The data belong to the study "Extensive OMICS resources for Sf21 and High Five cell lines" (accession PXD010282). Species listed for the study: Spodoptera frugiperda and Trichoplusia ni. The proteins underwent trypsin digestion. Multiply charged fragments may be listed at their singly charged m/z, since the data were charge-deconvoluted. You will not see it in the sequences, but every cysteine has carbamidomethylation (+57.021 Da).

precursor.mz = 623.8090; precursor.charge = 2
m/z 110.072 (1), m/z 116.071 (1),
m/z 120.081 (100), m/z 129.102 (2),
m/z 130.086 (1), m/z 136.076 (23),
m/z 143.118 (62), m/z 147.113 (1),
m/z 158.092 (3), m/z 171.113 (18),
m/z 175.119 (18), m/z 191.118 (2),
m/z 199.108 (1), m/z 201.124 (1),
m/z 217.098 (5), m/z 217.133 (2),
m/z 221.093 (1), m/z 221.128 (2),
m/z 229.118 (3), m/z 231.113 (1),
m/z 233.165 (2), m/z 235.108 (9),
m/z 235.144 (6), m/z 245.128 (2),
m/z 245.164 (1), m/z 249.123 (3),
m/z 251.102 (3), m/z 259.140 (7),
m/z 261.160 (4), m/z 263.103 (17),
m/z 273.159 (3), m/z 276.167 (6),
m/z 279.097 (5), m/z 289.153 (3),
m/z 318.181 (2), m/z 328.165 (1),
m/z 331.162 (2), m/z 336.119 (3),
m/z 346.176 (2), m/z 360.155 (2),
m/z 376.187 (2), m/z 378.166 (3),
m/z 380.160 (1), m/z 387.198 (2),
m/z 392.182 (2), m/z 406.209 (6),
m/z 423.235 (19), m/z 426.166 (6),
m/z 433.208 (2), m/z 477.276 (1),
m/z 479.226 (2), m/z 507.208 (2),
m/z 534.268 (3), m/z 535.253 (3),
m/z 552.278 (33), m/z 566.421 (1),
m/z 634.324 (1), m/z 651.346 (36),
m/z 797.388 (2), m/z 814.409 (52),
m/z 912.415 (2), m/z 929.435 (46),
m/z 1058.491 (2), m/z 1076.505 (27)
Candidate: GLFDYVEFTR
Confidence: very strong
Also possible: none
Mods: none | Backbone bonds with an ion: 8 of 9 | Protein: Myosin regulatory light chain sqh (LOC118274584, A0A2H1W6X1) | Location: 153-162
What each peak is:
F immonium 120.081
a2 143.118
y6 814.409
y7 929.435
y5 651.346
y4 552.278
y8 1076.505
Y immonium 136.076
y3 423.235
b2 171.113
y1 175.119
internal FD 263.103
internal FD-28 235.108
y2-17 259.140
y2 276.167
y3-17 406.209
internal FDY 426.166
internal DY 279.097
internal LF 261.160
y1-17 158.092
internal FT 249.123
internal DYV 378.166
internal DY-28 251.102
internal VE 229.118
y4-17 535.253
y4-18 534.268
b3 318.181
y8-18 1058.491
internal LFD 376.187
y7-17 912.415
b4 433.208
internal LF-28 233.165
internal YVE 392.182
internal FT-28 221.128
internal DYVE 507.208
y6-17 797.388
internal FT-18 231.113
y5-17 634.324
internal VE-28 201.124